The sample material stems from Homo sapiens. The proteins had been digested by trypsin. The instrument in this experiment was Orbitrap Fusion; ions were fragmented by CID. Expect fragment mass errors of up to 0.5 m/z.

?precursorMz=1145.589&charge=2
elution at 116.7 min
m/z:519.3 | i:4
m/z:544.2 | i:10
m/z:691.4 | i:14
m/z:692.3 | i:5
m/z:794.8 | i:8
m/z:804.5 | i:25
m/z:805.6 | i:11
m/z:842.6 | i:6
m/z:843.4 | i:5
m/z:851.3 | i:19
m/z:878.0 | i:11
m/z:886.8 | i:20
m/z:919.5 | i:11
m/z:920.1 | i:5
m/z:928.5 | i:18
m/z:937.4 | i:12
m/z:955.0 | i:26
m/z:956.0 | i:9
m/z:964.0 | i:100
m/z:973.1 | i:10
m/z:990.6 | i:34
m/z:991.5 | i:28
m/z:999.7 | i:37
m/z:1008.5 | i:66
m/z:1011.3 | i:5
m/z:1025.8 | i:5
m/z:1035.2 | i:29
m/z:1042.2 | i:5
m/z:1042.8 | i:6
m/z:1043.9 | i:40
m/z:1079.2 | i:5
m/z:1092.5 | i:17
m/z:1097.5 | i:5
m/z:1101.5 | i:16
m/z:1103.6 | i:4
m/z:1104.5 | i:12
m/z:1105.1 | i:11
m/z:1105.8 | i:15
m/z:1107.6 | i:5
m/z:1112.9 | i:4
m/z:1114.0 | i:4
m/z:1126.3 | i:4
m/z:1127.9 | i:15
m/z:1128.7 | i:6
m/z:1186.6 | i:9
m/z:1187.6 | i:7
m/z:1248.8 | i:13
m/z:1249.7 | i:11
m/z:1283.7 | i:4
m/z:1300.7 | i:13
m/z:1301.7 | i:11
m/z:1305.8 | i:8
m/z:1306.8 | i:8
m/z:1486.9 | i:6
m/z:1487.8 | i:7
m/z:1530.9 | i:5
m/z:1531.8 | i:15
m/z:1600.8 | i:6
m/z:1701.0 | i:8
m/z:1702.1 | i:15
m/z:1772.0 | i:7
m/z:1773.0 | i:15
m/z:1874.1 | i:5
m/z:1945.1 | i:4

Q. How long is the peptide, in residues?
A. Its length is 21 residues.

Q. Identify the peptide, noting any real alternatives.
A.
- [TMT6plex]-SGK[Acetyl]FLWNGSGPQGLATAAADA, probability 99%

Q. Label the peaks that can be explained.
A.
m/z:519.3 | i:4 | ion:y6
m/z:544.2 | i:10 | ion:b3
m/z:691.4 | i:14 | ion:b4
m/z:692.3 | i:5 | ion:b4 isotope
m/z:794.8 | i:8 | ion:?
m/z:804.5 | i:25 | ion:b5
m/z:805.6 | i:11 | ion:b5 isotope
m/z:842.6 | i:6 | ion:?
m/z:843.4 | i:5 | ion:?
m/z:851.3 | i:19 | ion:?
m/z:878.0 | i:11 | ion:?
m/z:886.8 | i:20 | ion:?
m/z:919.5 | i:11 | ion:?
m/z:920.1 | i:5 | ion:?
m/z:928.5 | i:18 | ion:?
m/z:937.4 | i:12 | ion:?
m/z:955.0 | i:26 | ion:?
m/z:956.0 | i:9 | ion:?
m/z:964.0 | i:100 | ion:?
m/z:973.1 | i:10 | ion:?
m/z:990.6 | i:34 | ion:b6
m/z:991.5 | i:28 | ion:?
m/z:999.7 | i:37 | ion:?
m/z:1008.5 | i:66 | ion:b18^2
m/z:1011.3 | i:5 | ion:?
m/z:1025.8 | i:5 | ion:?
m/z:1035.2 | i:29 | ion:?
m/z:1042.2 | i:5 | ion:?
m/z:1042.8 | i:6 | ion:?
m/z:1043.9 | i:40 | ion:b19^2
m/z:1079.2 | i:5 | ion:?
m/z:1092.5 | i:17 | ion:?
m/z:1097.5 | i:5 | ion:?
m/z:1101.5 | i:16 | ion:?
m/z:1103.6 | i:4 | ion:?
m/z:1104.5 | i:12 | ion:b7
m/z:1105.1 | i:11 | ion:?
m/z:1105.8 | i:15 | ion:?
m/z:1107.6 | i:5 | ion:?
m/z:1112.9 | i:4 | ion:?
m/z:1114.0 | i:4 | ion:?
m/z:1126.3 | i:4 | ion:?
m/z:1127.9 | i:15 | ion:?
m/z:1128.7 | i:6 | ion:?
m/z:1186.6 | i:9 | ion:y14
m/z:1187.6 | i:7 | ion:y14 isotope
m/z:1248.8 | i:13 | ion:b9
m/z:1249.7 | i:11 | ion:b9 isotope
m/z:1283.7 | i:4 | ion:y15-NH3
m/z:1300.7 | i:13 | ion:y15
m/z:1301.7 | i:11 | ion:y15 isotope
m/z:1305.8 | i:8 | ion:b10
m/z:1306.8 | i:8 | ion:?
m/z:1486.9 | i:6 | ion:?
m/z:1487.8 | i:7 | ion:?
m/z:1530.9 | i:5 | ion:b12
m/z:1531.8 | i:15 | ion:?
m/z:1600.8 | i:6 | ion:?
m/z:1701.0 | i:8 | ion:b14
m/z:1702.1 | i:15 | ion:?
m/z:1772.0 | i:7 | ion:b15
m/z:1773.0 | i:15 | ion:?
m/z:1874.1 | i:5 | ion:?
m/z:1945.1 | i:4 | ion:?

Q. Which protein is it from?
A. ETS translocation variant 3 (ETV3, P41162), residues 492 to 512.

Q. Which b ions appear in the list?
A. b3, b4, b5, b6, b7, b9, b10, b12, b14, b15, b18 and b19.